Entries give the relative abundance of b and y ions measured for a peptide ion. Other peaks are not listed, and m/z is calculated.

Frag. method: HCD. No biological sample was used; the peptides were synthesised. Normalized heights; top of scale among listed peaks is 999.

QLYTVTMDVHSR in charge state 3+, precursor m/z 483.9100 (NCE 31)
175.119   451 y1
200.109   197 y3 2+
242.150   132 b2
249.643   291 y4 2+
262.151   509 y2
307.156   54 y5 2+
372.677   249 y6 2+
399.210   462 y3
405.213   118 b3
423.200   589 y7 2+
472.735   205 y8 2+
498.278   414 y4
506.261   51 b4
523.258   48 y9 2+
604.790   121 y10 2+
605.329   85 b5
613.305   999 y5
744.346   774 y6
845.393   666 y7
944.462   149 y8
1045.510   31 y9

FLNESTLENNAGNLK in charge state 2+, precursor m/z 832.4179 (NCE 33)
147.113   359 y1
260.197   129 y2
261.160   603 b2
374.240   150 y3
375.203   359 b3
431.261   549 y4
502.298   284 y5
616.341   301 y6
730.384   635 y7
859.427   999 y8
972.511   635 y9
1073.559   745 y10
1160.591   862 y11
1289.633   332 y12
1290.596   119 b12
1403.676   530 y13

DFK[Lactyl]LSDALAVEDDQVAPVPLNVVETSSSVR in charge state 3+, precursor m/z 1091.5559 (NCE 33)
175.119   81 y1
263.103   35 b2
274.187   13 y2
448.251   39 y4
463.219   572 b3
517.264   22 b9 2+
535.283   75 y5
539.280   19 y10 2+
576.303   108 b4
636.331   151 y6
644.349   256 y12 2+
663.335   55 b5
742.409   29 y14 2+
765.374   239 y7
777.928   49 y15 2+
778.362   20 b6
849.399   139 b7
864.442   364 y8
962.483   118 b8
963.511   143 y9
1033.520   173 b9
1077.553   283 y10
1132.589   75 b10
1190.638   42 y11
1287.690   930 y12
1386.759   48 y13
1483.812   999 y14
1554.849   394 y15
1653.917   46 y16

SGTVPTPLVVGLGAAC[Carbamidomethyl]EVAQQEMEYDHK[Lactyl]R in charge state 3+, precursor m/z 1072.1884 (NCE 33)
145.061   75 b2
175.119   318 y1
246.108   999 b3
345.177   155 b4
375.235   178 y2
442.230   46 b5
512.294   755 y3
543.277   44 b6
627.321   253 y4
753.836   55 y11 2+
790.384   295 y5
803.370   37 y12 2+
919.427   247 y6
1047.454   82 y17 2+
1050.467   297 y7
1132.507   113 y19 2+
1179.510   365 y8
1307.568   343 y9
1420.665   47 b27 2+
1506.664   526 y11
1605.733   178 y12
1734.775   82 y13

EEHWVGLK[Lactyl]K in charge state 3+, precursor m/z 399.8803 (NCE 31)
147.113   186 y1
230.660   111 y3 2+
259.171   63 y4 2+
291.619   20 b4 2+
308.705   1 y5 2+
347.229   846 y2
369.664   4 b6 2+
396.151   171 b3
401.745   8 y6 2+
460.313   298 y3
470.274   100 y7 2+
517.334   999 y4
582.231   35 b4
616.403   32 y5
681.299   7 b5
738.321   20 b6
802.482   19 y6
851.405   2 b7

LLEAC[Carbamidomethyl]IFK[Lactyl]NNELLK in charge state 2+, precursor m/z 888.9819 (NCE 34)
147.113   698 y1
227.175   999 b2
260.197   125 y2
356.218   457 b3
373.281   119 y3
427.255   150 b4
502.324   180 y4
616.366   212 y5
730.409   476 y6
930.525   500 y7
1077.594   913 y8
1190.678   474 y9

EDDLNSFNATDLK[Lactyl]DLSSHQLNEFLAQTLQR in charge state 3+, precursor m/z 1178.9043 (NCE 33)
175.119   598 y1
303.178   184 y2
360.104   999 b3
416.262   232 y3
473.188   161 b4
517.309   411 y4
587.231   120 b5
645.368   386 y5
716.405   933 y6
829.489   435 y7
943.000   140 y16 2+
976.557   489 y8
1000.513   274 y17 2+
1100.572   221 y18 2+
1105.600   239 y9
1219.643   598 y10
1265.151   129 y21 2+
1332.727   489 y11
1357.691   162 y23 2+
1460.786   333 y12
1597.844   205 y13
1684.877   135 y14
1771.909   256 y15

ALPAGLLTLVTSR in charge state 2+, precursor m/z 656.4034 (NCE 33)
175.119   110 y1
185.128   123 b2
262.151   32 y2
282.181   82 b3
353.218   27 b4
363.199   117 y3
410.240   84 b5
462.267   184 y4
523.324   63 b6
564.343   712 y11 2+
575.351   256 y5
636.408   28 b7
676.399   864 y6
789.483   972 y7
902.567   178 y8
959.588   999 y9
1030.625   610 y10
1127.678   620 y11

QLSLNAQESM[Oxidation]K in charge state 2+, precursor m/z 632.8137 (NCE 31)
147.113   604 y1
242.150   980 b2
294.148   832 y2
329.182   918 b3
355.163   397 y6 2+
381.180   720 y3
412.184   94 y7 2+
510.223   648 y4
556.309   36 b5
638.281   566 y5
709.319   903 y6
755.405   19 b7
823.361   633 y7
936.445   574 y8
1023.478   999 y9
1136.562   114 y10

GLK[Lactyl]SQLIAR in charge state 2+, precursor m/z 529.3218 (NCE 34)
171.113   81 b2
175.119   151 y1
246.156   121 y2
359.240   94 y3
371.229   156 b3
442.266   14 b8 2+
444.269   65 y7 2+
458.261   18 b4
472.324   145 y4
500.811   5 y8 2+
586.320   7 b5
600.383   185 y5
687.415   999 y6
699.404   13 b6
887.531   442 y7